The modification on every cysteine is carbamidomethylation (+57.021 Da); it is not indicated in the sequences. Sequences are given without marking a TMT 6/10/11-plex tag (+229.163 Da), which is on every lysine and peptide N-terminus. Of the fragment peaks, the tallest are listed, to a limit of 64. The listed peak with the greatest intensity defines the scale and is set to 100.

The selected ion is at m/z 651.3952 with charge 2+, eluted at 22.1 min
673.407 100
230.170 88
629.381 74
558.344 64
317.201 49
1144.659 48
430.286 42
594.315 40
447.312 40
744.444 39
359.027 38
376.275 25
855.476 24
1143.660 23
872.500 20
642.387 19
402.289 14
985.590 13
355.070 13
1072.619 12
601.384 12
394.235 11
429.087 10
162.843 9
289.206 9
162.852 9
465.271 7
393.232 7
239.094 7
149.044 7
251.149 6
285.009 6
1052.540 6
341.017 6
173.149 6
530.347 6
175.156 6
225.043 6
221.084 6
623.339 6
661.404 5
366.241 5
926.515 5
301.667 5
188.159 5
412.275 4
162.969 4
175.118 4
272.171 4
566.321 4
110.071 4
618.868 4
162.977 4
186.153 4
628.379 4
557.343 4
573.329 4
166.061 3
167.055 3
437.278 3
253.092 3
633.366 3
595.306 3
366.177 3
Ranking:
1. SIQAPEAK: confident, 99%
PTMs: only the fixed ones
Chemical formula: C52[13C]8H102N12[15N]2O17
Error: +0.2 ppm
Explained intensity: 63%
Fragment ions: intact tag at 230.17, a1 at 289.21, b1 at 317.20, y1 at 376.28, a2 at 402.29, b2-H2O at 412.28, b2 at 430.29, y2 at 447.31, a3 at 530.35, b3 at 558.34, a4 at 601.38, b4 at 629.38, p-H2O^2 at 642.39, y4 at 673.41, y5 at 744.44, b6 at 855.48, y6 at 872.50, b7 at 926.52, y7 at 985.59

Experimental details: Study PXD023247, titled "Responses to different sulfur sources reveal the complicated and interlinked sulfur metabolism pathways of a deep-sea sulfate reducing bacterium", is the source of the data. Source species: Oceanidesulfovibrio marinus. The sample: run type: fraction series; strain: CS1; material: cells. Enzyme: trypsin. Run on Q Exactive Plus, fragmented with HCD.